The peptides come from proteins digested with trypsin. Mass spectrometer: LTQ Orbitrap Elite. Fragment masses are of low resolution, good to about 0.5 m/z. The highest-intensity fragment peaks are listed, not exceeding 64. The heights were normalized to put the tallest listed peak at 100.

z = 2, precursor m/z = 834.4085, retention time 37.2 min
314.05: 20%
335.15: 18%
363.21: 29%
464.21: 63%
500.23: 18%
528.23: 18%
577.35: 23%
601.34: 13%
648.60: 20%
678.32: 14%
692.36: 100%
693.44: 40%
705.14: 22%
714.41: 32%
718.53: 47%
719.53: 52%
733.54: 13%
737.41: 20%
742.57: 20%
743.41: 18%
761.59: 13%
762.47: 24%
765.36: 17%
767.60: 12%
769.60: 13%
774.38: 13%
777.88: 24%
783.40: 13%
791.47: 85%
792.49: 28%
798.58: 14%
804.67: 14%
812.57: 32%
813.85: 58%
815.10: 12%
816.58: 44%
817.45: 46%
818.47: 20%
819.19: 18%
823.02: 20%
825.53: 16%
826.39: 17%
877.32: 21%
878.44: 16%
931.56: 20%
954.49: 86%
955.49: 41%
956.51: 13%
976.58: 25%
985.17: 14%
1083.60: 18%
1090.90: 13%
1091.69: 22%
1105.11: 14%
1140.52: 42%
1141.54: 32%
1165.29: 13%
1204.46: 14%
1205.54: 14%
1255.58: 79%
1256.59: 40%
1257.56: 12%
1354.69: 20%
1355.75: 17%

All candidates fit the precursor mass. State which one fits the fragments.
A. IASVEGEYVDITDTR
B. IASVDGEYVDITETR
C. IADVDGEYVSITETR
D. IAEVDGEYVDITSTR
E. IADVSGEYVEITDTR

Best fit: D

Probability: 99%
Peaks accounted for: 363.21 = y3; 464.21 = y4; 577.35 = y5; 692.36 = y6; 791.47 = y7; 954.49 = y8; 1083.60 = y9; 1140.52 = y10; 1255.58 = y11; 1354.69 = y12; 742.57 = y13^2; 777.88 = y14^2; 314.05 = b3; 528.23 = b5; 714.41 = b7; 877.32 = b8; 976.58 = b9; 1204.46 = b11; 774.38 = y7-17; 500.23 = a5; 825.53 = parent-18^2; 693.44 = y6+i; 792.49 = y7+i; 955.49 = y8+i; 1141.54 = y10+i; 1256.59 = y11+i; 1355.75 = y12+i